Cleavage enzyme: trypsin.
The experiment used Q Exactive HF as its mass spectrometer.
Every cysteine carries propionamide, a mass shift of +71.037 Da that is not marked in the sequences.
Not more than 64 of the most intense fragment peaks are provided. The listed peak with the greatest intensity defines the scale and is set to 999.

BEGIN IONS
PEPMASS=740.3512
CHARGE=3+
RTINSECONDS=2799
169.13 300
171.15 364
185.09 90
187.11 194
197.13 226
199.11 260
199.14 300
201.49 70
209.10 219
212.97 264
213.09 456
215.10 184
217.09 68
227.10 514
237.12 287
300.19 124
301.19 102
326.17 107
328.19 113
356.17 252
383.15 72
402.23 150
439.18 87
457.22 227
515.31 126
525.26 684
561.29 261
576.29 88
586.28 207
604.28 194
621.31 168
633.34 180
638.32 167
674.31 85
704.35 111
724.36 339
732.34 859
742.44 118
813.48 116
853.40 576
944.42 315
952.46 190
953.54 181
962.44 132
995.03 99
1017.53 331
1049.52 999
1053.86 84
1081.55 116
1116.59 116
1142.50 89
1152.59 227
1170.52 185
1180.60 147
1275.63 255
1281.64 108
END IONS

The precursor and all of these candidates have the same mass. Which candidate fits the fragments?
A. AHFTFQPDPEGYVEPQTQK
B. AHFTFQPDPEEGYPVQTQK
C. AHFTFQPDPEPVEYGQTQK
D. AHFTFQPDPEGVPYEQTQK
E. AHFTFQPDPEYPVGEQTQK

Answer: C, AHFTFQPDPEPVEYGQTQK.

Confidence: confident
What each peak is:
169.13  internal-PV-CO
185.09  internal-PD-CO
197.13  internal-PV
199.11  internal-PE-CO
209.10  b2
213.09  internal-PD
227.10  internal-PE
356.17  b3
439.18  internal-PDPE
457.22  b4
525.26  y9++
561.29  y5
576.29  a5
586.28  b5-H2O
604.28  b5
638.32  y11++
674.31  internal-PVEYGQ
724.36  y6
732.34  b6
853.40  y7
944.42  b8
952.46  y8
1049.52  y9
1170.52  b10
1275.63  y11